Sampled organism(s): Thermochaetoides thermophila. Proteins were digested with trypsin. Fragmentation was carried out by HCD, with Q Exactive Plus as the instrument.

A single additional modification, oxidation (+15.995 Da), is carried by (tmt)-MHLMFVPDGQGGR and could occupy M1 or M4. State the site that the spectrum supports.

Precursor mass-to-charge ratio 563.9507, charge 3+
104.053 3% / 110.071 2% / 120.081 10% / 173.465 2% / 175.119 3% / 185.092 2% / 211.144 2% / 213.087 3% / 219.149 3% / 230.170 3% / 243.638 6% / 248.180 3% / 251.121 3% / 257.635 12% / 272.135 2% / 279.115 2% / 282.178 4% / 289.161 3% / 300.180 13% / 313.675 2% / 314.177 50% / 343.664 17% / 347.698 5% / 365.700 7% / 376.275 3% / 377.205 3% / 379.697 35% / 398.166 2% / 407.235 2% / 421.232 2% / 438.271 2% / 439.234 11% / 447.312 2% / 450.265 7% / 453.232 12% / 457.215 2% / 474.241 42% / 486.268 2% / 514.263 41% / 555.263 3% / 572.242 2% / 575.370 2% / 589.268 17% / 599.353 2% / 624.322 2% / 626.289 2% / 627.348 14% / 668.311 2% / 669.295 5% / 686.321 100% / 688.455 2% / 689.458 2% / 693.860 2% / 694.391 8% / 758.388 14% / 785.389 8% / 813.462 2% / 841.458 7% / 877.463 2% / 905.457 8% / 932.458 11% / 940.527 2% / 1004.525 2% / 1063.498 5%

M1 bears the modification, and the peptide is (tmt)-M(ox)HLMFVPDGQGGR. The modification must be on M1, not on M4, to fit b3^2 at 314.177, b2 at 514.263 and b3 at 627.348.

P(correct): 99%
Annotation:
y7 686.32
b3^2 314.18
y5 474.24
b2 514.26
b4^2 379.70
y6 589.27
y7^2 343.66
b3 627.35
b4 758.39
b2^2 257.64
b5^2 453.23
y9 932.46
imm. F 120.08
y8 785.39
b4-CH4SO 694.39
b5 905.46
b2-CH4SO 450.27
b5-CH4SO 841.46
y7-NH3 669.30
y10 1063.50
imm. M 104.05
int. PD 213.09
int. MF-CO 251.12
y1 175.12
cleaved tag 230.17
b1 377.21
y3 289.16
a2 486.27
b6-CH4SO 940.53
b6 1004.53
imm. H 110.07
y7-H2O 668.31
int. PD-CO 185.09
int. MF 279.12
int. PDGQ 398.17
a5 877.46
a3 599.35
y5-NH3 457.22
y6-NH3 572.24
y3-NH3 272.14